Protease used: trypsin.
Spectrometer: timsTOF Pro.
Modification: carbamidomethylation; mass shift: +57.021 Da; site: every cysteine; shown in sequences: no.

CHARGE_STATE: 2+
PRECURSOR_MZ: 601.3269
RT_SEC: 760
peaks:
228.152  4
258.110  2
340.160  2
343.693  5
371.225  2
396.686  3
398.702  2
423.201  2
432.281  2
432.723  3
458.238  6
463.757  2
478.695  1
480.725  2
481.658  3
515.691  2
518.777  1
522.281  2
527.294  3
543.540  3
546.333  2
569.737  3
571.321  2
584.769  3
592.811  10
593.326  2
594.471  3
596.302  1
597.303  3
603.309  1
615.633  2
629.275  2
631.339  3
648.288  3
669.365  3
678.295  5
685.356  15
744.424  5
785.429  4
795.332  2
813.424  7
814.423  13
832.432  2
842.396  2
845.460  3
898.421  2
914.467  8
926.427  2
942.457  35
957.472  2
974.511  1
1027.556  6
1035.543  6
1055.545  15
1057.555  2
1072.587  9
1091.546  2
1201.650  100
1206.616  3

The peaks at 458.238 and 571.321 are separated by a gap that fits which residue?
Gap 113.083: leucine or isoleucine (L/I), residue mass 113.084.

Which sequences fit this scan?
1. ARETLNQELK (99%)

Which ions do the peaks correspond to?
b3-NH3 340.160, y3-H2O 371.225, b7-NH3²⁺ 398.702, b4 458.238, b5 571.321, prec-NH3²⁺ 592.811, y5 631.339, b6 685.356, y6 744.424, a7 785.429, b7 813.424, y7 845.460, a8 914.467, b8 942.457, y8-NH3 957.472, y8 974.511, a9 1027.556, b9 1055.545, prec 1201.650

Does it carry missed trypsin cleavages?
Yes, 1; the enzyme did not cut after R2.

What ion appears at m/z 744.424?
What appears at m/z 744.424 is y6, namely the last 6 residues (LNQELK), charge 1+.